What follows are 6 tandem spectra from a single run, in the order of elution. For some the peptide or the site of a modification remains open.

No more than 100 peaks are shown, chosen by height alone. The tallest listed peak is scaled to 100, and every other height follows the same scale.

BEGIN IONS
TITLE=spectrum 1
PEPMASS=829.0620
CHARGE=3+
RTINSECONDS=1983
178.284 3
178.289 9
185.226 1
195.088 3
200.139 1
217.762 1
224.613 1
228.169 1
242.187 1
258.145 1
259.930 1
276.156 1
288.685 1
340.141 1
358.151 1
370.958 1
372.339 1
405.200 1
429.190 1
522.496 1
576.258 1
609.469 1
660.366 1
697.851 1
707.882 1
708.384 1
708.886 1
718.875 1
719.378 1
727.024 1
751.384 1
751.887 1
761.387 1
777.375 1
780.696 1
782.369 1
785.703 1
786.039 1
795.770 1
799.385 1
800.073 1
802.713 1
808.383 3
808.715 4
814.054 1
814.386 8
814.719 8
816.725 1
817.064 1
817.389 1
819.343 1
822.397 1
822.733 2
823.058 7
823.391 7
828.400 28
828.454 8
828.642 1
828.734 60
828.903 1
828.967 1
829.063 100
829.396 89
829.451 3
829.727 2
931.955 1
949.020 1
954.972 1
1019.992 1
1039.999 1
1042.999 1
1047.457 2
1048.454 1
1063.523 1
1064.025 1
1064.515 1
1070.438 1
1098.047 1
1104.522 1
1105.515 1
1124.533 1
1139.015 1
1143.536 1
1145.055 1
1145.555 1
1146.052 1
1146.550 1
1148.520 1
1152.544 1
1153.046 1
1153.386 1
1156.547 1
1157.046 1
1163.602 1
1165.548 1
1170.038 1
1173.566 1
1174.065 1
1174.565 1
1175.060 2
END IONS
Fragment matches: 829.06 is parent^3+, 829.40 is parent^3+ M+1, 814.39 is y7-17, 823.39 is parent-18^3+ M+1, 823.06 is parent-18^3+, 195.09 is b2, 829.73 is parent^3+ M+2, 1047.46 is b9, 1175.06 is y20^2+ M+1, 1174.57 is y20^2+, 276.16 is y2, 1165.55 is y20-18^2+, 358.15 is b3, 1064.52 is y18^2+, 751.38 is b13^2+, 1170.04 is b20^2+, 1048.45 is b9 M+1, 819.34 is b7, 1105.52 is b19^2+, 751.89 is b13^2+ M+1, 777.38 is y13^2+, 258.15 is y2-18, 576.26 is b5, 340.14 is b3-18, 405.20 is y3, 429.19 is b4, 1019.99 is y17-18^2+
Potential peptides: {"HGYAFNELDLGKREPVTEEEK with an aluminium ion in place of three protons (+23.958 Da) (unlocalised)": "90%"}
From protein: Macrodomain Ori protein (maoP, P0ADN4)
Location: 38-58

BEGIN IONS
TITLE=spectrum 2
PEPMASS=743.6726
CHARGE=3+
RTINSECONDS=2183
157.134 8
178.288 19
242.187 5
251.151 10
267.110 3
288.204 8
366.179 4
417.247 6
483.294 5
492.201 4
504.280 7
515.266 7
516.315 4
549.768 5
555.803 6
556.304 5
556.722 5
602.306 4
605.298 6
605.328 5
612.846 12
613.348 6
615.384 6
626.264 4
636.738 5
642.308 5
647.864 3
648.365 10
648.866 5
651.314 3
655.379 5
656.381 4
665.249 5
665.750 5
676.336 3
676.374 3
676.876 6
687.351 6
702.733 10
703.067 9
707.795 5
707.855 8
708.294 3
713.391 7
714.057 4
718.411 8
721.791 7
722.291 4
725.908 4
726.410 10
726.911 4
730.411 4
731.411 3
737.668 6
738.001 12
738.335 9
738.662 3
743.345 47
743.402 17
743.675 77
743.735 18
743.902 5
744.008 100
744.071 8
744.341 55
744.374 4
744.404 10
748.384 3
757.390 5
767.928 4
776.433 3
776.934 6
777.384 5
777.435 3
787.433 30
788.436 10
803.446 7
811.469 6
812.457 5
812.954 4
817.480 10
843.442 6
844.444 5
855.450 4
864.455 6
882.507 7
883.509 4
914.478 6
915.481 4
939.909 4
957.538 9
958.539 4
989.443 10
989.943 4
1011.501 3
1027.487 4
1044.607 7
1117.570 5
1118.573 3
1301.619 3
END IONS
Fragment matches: 744.01 is parent^3+ M+1, 743.68 is parent^3+, 744.34 is parent^3+ M+2, 787.43 is y7, 738.00 is parent-17^3+, 788.44 is y7 M+1, 251.15 is b2, 957.54 is y9, 738.34 is parent-17^3+ M+1, 288.20 is y2, 713.39 is y6-17, 721.79 is b12^2+, 882.51 is y8-18, 615.38 is y5, 737.67 is parent-18^3+, 417.25 is y3, 665.75 is b11^2+ M+1, 636.74 is b10^2+, 556.72 is b9^2+, 665.25 is b11^2+, 1117.57 is y10, 602.31 is b5, 516.32 is y4, 958.54 is y9 M+1, 722.29 is b12^2+ M+1, 492.20 is b8^2+, 883.51 is y8-18 M+1, 730.41 is y6, 1118.57 is y10 M+1
Potential peptides: {"LHVHDENNEC[Carbamidomethyl]GIGDVVEIR with an aluminium ion in place of three protons (+23.958 Da) (unlocalised)": "90%"}
From protein: Small ribosomal subunit protein uS17 (rpsQ, P0AG65)
Location: 44-62

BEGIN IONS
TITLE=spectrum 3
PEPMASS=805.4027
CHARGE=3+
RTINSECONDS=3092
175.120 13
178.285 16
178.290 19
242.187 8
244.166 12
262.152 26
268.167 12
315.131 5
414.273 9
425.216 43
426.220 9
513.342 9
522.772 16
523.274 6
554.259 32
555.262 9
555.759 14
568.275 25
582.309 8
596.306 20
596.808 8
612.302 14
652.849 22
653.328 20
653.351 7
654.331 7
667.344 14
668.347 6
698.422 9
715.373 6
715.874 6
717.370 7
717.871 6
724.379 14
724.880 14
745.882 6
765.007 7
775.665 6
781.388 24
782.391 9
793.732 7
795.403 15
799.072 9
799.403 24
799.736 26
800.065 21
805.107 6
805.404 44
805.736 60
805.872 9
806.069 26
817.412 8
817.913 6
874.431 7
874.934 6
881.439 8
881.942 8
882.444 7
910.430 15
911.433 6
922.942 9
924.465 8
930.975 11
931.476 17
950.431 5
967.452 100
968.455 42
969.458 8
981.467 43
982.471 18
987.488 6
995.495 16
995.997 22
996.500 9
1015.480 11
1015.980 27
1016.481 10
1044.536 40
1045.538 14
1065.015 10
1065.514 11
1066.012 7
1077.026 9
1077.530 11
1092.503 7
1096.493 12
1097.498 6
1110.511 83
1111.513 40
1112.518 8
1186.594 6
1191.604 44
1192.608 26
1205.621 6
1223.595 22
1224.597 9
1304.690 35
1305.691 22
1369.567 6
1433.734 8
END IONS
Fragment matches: 967.45 is y8, 1110.51 is y9, 805.74 is parent^3+ M+1, 805.40 is parent^3+, 1191.60 is b12, 425.22 is y3, 968.46 is y8 M+1, 1111.51 is y9 M+1, 1044.54 is b11, 1304.69 is b13, 554.26 is y4, 262.15 is y2, 799.74 is parent-18^3+ M+1, 806.07 is parent^3+ M+2, 1192.61 is b12 M+1, 799.40 is parent-18^3+, 781.39 is y6, 1305.69 is b13 M+1, 996.00 is b19^2+ M+1, 652.85 is b13^2+, 1223.60 is y10, 800.07 is parent-18^3+ M+2, 653.33 is y5, 596.31 is b12^2+, 931.48 is b18^2+ M+1, 522.77 is b11^2+, 995.50 is b19^2+, 910.43 is y7, 1045.54 is b11 M+1, 724.38 is b14^2+, 612.30 is y10^2+, 724.88 is b14^2+ M+1, 555.76 is y9^2+, 175.12 is y1, 930.98 is b18^2+, 1077.53 is b20^2+ M+1, 1077.03 is b20^2+, 1224.60 is y10 M+1, 513.34 is b5, 782.39 is y6 M+1, 426.22 is y3 M+1, 996.50 is b19^2+ M+2, 555.26 is y4 M+1, 414.27 is b4, 698.42 is b7, 881.44 is b17^2+, 969.46 is y8 M+2, 596.81 is b12^2+ M+1, 881.94 is b17^2+ M+1, 1112.52 is y9 M+2, 817.41 is b16^2+, 653.35 is b13^2+ M+1, 1092.50 is y9-18, 654.33 is y5 M+1, 882.44 is b17^2+ M+2, 523.27 is b11^2+ M+1, 911.43 is y7 M+1, 715.87 is b14-18^2+ M+1, 715.37 is b14-18^2+, 817.91 is b16^2+ M+1, 315.13 is int. GEQ, 950.43 is y8-17
Potential peptides: {"KATIVNAGSSDFLE[Methyl]GEQVEYSR": "90%"}
From protein: DNA-directed RNA polymerase subunit beta' (rpoC, P0A8T8)
Location: 1263-1284

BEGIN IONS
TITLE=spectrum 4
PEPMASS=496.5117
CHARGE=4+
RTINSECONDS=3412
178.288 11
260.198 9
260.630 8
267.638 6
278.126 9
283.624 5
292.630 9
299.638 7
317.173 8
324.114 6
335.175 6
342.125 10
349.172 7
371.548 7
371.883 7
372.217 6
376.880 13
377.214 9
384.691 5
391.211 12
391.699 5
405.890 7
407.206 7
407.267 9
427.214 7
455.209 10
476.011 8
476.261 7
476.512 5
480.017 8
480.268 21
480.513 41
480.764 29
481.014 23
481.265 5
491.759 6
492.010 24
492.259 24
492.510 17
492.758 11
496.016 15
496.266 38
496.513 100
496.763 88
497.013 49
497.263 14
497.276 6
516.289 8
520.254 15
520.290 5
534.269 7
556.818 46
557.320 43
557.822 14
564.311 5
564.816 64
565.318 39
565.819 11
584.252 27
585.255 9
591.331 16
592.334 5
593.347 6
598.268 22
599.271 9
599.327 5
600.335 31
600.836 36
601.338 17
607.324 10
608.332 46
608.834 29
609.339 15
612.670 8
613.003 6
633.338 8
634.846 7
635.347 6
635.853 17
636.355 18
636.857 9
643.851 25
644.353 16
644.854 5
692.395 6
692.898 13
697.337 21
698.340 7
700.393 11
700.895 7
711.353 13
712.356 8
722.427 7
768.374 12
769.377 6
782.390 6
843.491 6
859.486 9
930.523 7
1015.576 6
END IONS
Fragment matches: 496.51 is parent^4+, 496.76 is parent^4+ M+1, 564.82 is y9^2+, 497.01 is parent^4+ M+2, 608.33 is y10^2+, 480.51 is parent-64^4+, 565.32 is y9^2+ M+1, 608.83 is y10^2+ M+1, 480.76 is parent-64^4+ M+1, 584.25 is b5, 643.85 is y11^2+, 492.26 is parent-17^4+, 492.01 is parent-18^4+, 481.01 is parent-64^4+ M+2, 697.34 is b6, 492.51 is parent-17^4+ M+1, 644.35 is y11^2+ M+1, 520.25 is b5-64, 609.34 is y10^2+ M+2, 497.26 is parent^4+ M+3, 376.88 is y9^3+, 391.21 is b4-64, 768.37 is b7, 565.82 is y9^2+ M+2, 492.76 is parent-17^4+ M+2, 700.39 is y12^2+, 342.13 is b3, 455.21 is b4, 292.63 is b5^2+, 278.13 is b3-64, 585.26 is b5 M+1, 260.20 is y2, 377.21 is y9^3+ M+1, 859.49 is y6, 407.27 is y3, 612.67 is y16^3+, 633.34 is b6-64, 516.29 is y8^2+, 700.90 is y12^2+ M+1, 427.21 is a4, 698.34 is b6 M+1, 634.85 is y11-18^2+, 405.89 is y10^3+, 930.52 is y7, 349.17 is b6^2+, 613.00 is y16^3+ M+1, 769.38 is b7 M+1, 593.35 is y4, 635.35 is y11-18^2+ M+1, 324.11 is b3-18, 283.62 is b5-18^2+, 599.33 is y10-18^2+, 644.85 is y11^2+ M+2, 384.69 is b7^2+, 481.27 is parent-64^4+ M+3
Potential peptides: {"M[Oxidation]GHIELASPTAH[Oxidation]IWFLK": "35%", "M[Oxidation]GHIELASPTAHIW[Oxidation]FLK": "30%"}

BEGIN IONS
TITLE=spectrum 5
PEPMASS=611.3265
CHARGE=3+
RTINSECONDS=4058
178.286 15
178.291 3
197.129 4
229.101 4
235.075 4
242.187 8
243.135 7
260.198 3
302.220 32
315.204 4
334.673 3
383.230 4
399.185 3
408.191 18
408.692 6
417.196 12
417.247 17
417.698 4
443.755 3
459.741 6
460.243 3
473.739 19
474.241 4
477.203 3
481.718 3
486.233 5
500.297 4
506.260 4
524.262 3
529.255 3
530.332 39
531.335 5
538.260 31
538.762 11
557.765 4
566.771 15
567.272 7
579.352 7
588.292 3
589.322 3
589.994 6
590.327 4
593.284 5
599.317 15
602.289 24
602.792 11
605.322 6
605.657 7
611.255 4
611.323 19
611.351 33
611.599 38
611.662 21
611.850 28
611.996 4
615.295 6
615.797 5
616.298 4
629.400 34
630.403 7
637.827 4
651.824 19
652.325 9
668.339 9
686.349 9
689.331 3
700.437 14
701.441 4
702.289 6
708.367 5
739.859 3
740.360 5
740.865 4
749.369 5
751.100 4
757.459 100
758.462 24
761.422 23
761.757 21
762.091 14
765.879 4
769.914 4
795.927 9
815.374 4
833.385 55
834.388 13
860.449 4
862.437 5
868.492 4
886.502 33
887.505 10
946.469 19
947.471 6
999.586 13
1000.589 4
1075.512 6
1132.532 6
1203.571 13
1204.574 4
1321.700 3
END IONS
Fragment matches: 757.46 is y7, 833.39 is b7, 530.33 is y4, 629.40 is y5, 886.50 is y8, 302.22 is y2, 538.26 is b9^2+, 758.46 is y7 M+1, 602.29 is b11^2+, 611.66 is parent^3+ M+1, 946.47 is b8, 473.74 is b8^2+, 651.82 is b12^2+, 611.32 is parent^3+, 408.19 is b7-18^2+, 417.25 is y3, 599.32 is b5, 566.77 is b10^2+, 700.44 is y6, 1203.57 is b11, 834.39 is b7 M+1, 999.59 is y9, 417.20 is b7^2+, 602.79 is b11^2+ M+1, 538.76 is b9^2+ M+1, 887.51 is y8 M+1, 686.35 is b6, 668.34 is b6-18, 652.33 is b12^2+ M+1, 567.27 is b10^2+ M+1, 630.40 is y5 M+1, 243.14 is int. EI, 605.66 is parent-18^3+ M+1, 1075.51 is b9, 605.32 is parent-18^3+, 947.47 is b8 M+1, 408.69 is b7-18^2+ M+1, 589.99 is parent-64^3+, 1132.53 is b10, 593.28 is b11-18^2+, 708.37 is b13^2+, 486.23 is b4, 531.34 is y4 M+1, 474.24 is b8^2+ M+1, 1204.57 is b11 M+1, 868.49 is y8-18, 1000.59 is y9 M+1, 500.30 is y9^2+, 417.70 is b7^2+ M+1, 590.33 is parent-64^3+ M+1, 315.20 is y5^2+, 765.88 is b14^2+, 612.00 is parent^3+ M+2, 701.44 is y6 M+1, 235.08 is int. SM[Oxidation], 557.77 is b10-18^2+, 815.37 is b7-18, 529.26 is b9-18^2+, 334.67 is b6-18^2+, 477.20 is int. EISM[Oxidation], 443.76 is y8^2+
Potential peptides: {"ERAEISM[Oxidation]LEGAVLDIR[Methyl]": "65%", "ERAEISM[Oxidation]LEGAVLD[Methyl]IR": "20%"}
From protein: Glutathione S-transferase class-mu 26 kDa isozyme (P08515)
Location: 88-103

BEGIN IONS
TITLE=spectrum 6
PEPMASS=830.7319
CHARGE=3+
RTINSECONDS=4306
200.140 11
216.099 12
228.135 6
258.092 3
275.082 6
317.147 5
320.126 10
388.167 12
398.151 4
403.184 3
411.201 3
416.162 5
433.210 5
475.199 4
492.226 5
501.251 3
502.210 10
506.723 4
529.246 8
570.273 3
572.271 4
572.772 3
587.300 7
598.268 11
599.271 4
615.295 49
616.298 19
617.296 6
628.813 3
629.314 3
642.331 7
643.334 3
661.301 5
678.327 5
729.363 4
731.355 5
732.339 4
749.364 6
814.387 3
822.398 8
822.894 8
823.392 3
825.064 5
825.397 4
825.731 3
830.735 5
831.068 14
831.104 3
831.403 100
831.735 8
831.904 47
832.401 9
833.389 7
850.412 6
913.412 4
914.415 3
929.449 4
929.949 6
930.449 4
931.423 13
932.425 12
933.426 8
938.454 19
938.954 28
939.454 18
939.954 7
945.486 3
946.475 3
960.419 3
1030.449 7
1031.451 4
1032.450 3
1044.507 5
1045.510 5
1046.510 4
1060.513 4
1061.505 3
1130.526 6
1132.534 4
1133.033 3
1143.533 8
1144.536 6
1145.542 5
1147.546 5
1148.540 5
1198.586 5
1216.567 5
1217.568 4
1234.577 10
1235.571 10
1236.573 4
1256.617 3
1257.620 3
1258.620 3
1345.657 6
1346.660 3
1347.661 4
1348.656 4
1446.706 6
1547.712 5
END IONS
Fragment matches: 615.30 is b5, 938.95 is y18^2+ M+1, 616.30 is b5 M+1, 938.45 is y18^2+, 939.45 is y18^2+ M+2, 831.07 is parent^3+ M+1, 388.17 is b3, 200.14 is a2, 598.27 is b5-17, 1235.57 is y12 M+1, 1234.58 is y12, 502.21 is b4, 1143.53 is b10, 529.25 is int. PC[Carbamidomethyl]SAL, 642.33 is int. PC[Carbamidomethyl]SALL, 833.39 is y8-17, 1030.45 is b9, 587.30 is a5, 939.95 is y18^2+ M+3, 749.36 is y7, 228.14 is b2, 617.30 is b5 M+2, 850.41 is y8, 929.95 is y18-17^2+, 275.08 is int. C[Carbamidomethyl]N, 1130.53 is y11-17, 1144.54 is b10 M+1, 1147.55 is y11, 830.74 is parent^3+, 678.33 is y6, 1145.54 is b10 M+2, 1216.57 is y12-18, 825.06 is parent-17^3+, 731.36 is y7-18, 1148.54 is y11 M+1, 416.16 is int. PC[Carbamidomethyl]SA, 492.23 is y4, 661.30 is y6-17, 929.45 is y18-18^2+, 1031.45 is b9 M+1, 1236.57 is y12 M+2, 1348.66 is y13 M+1, 1347.66 is y13, 825.40 is parent-17^3+ M+1, 930.45 is y18-17^2+ M+1, 599.27 is b5-17 M+1, 1217.57 is y12-18 M+1, 732.34 is y7-17, 475.20 is y4-17, 1060.51 is y10, 1256.62 is b11, 945.49 is y9-18, 825.73 is parent-17^3+ M+2, 1032.45 is b9 M+2, 258.09 is int. PC[Carbamidomethyl], 1258.62 is b11 M+2, 643.33 is int. PC[Carbamidomethyl]SALL M+1, 501.25 is int. LC[Carbamidomethyl]NI, 1257.62 is b11 M+1, 946.48 is y9-17
Potential peptides: {"NLC[Carbamidomethyl]NIPC[Carbamidomethyl]SALLSSD[Dehydrated]ITASVNC[Carbamidomethyl]AK": "40%", "NLC[Carbamidomethyl]NIPC[Carbamidomethyl]SALLSSDIT[Dehydrated]ASVNC[Carbamidomethyl]AK": "30%", "NLC[Carbamidomethyl]NIPC[Carbamidomethyl]SALLSS[Dehydrated]DITASVNC[Carbamidomethyl]AK": "5%"}

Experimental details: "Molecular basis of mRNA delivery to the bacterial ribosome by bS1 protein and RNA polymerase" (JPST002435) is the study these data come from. The origin of the sample is Escherichia coli. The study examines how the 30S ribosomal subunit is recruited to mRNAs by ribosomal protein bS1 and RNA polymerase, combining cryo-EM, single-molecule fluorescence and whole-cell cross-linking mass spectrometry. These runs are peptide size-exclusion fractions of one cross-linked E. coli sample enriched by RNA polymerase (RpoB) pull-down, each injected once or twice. The sample: fraction: peptide SEC fraction 8. enzyme=trypsin. The peptide ions were fragmented by HCD; the mass spectrometer was Orbitrap Fusion Lumos.